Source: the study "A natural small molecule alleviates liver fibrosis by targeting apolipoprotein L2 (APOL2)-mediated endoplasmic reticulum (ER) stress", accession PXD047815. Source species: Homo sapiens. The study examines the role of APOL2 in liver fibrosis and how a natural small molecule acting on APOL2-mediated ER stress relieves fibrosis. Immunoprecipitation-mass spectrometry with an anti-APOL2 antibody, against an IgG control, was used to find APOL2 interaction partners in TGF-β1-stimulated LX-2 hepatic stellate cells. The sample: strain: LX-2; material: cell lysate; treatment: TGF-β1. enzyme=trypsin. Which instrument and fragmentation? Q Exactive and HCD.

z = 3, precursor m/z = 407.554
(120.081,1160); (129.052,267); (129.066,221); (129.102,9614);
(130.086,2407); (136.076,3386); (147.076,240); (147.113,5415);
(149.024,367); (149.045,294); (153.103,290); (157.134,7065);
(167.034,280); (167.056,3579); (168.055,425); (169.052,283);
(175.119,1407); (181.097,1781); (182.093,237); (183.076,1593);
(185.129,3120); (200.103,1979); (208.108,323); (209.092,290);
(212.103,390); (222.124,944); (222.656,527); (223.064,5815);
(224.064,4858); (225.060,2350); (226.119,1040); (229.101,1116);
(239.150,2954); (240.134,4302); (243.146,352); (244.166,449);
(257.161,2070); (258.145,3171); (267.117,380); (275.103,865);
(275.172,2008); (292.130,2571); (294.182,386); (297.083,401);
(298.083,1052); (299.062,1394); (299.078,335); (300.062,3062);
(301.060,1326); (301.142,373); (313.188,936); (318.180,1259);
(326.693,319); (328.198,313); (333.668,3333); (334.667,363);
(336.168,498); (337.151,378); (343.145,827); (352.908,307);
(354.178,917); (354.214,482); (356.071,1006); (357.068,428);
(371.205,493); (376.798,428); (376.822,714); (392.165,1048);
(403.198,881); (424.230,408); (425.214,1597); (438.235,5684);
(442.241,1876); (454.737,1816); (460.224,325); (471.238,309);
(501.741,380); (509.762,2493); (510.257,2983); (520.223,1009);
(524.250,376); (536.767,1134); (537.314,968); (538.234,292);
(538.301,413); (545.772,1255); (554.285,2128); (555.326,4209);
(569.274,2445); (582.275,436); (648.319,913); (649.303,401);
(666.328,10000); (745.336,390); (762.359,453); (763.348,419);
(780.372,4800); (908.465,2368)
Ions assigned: 147.113 [y1 +K]; 275.172 [y2 +Q]; 438.235 [y3 +Y]; 569.274 [y4 +M]; 666.328 [y5 +P]; 333.668 [y5^2+]; 780.372 [y6 +N]; 908.465 [y7 +K]; 454.737 [y7^2+]; 554.285 [y9^2+ +AQ]; 185.129 [b2 +LA]; 313.188 [b3 +Q]; 555.326 [b5 +KN]; 326.693 [b6^2+ +P]; 129.102 [y1-H2O]; 130.086 [y1-NH3]; 257.161 [y2-H2O]; 258.145 [y2-NH3]; 649.303 [y5-NH3]; 763.348 [y6-NH3]; 510.257 [y8-NH3^2+]; 545.772 [y9-NH3^2+]; 537.314 [b5-H2O]; 538.301 [b5-NH3]; 318.180 [b6-NH3^2+]; 157.134 [a2]; 200.103 [int. AQ]; 212.103 [int. NP]; 229.101 [int. PM]; 243.146 [int. KN]; 292.130 [int. YQ]; 328.198 [int. AQK]; 343.145 [int. NPM]; 371.205 [int. QKN]; 392.165 [int. PMY]; 442.241 [int. AQKN]; 471.238 [int. KNPM]; 520.223 [int. PMYQ]; 136.076 [imm Y]
Sequences that fit:
* LAQKNPMYQK [confident]
Formula: C54H89N15O15S; Bonds covered: 9 of 9; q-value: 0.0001; Species: Homo sapiens; Order taken from the database: none